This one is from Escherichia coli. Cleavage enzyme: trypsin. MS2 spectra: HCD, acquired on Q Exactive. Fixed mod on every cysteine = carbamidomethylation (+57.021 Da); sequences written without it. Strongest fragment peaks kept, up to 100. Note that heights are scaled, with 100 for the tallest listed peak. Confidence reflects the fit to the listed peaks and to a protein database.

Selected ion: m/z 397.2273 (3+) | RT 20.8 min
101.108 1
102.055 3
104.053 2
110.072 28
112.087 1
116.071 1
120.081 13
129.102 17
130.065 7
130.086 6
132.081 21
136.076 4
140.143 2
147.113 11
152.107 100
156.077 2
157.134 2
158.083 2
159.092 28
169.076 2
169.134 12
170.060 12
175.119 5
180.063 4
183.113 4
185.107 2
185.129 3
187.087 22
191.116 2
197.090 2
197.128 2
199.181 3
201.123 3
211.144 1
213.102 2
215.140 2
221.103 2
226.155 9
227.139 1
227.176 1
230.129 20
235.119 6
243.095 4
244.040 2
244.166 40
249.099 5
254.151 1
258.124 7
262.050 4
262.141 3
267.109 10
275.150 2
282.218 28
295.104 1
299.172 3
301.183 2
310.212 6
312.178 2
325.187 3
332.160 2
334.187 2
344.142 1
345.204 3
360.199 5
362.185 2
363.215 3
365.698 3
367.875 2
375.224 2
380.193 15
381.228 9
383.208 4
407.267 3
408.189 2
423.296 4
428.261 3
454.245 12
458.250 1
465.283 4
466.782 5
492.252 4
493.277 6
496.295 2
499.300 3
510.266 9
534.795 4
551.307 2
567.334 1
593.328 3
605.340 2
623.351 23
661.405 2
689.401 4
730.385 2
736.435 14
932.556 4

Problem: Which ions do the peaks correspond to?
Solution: 147.113 [y1+] | 244.166 [y2+] | 381.228 [y3+] | 191.116 [y3++] | 510.266 [y4+] | 623.351 [y5+] | 312.178 [y5++] | 736.435 [y6+] | 932.556 [y7+] | 466.782 [y7++] | 258.124 [b2+] | 454.245 [b3+] | 567.334 [b4+] | 129.102 [y1-H2O+] | 130.086 [y1-NH3+] | 226.155 [y2-H2O+] | 227.139 [y2-NH3+] | 363.215 [y3-H2O+] | 492.252 [y4-H2O+] | 605.340 [y5-H2O+] | 551.307 [y8-NH3++] | 230.129 [a2+] | 362.185 [int LEH-H2O] | 380.193 [int LEH] | 423.296 [int K[+68.0262]LL] | 493.277 [int LLEH] | 496.295 [int WK[+68.0262]L] | 101.108 [imm K] | 102.055 [imm E] | 110.072 [imm H] | 159.092 [imm W]

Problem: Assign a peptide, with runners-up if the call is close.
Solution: AWK[+68.0262]LLEHPK
How sure: 99%
Other contenders: none found

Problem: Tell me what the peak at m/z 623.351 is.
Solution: m/z 623.351, ion y5+, the last 5 residues (LEHPK), charge 1+.

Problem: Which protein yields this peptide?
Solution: Poly(A) polymerase I (pcnB, P0ABF3), residues 388 to 396.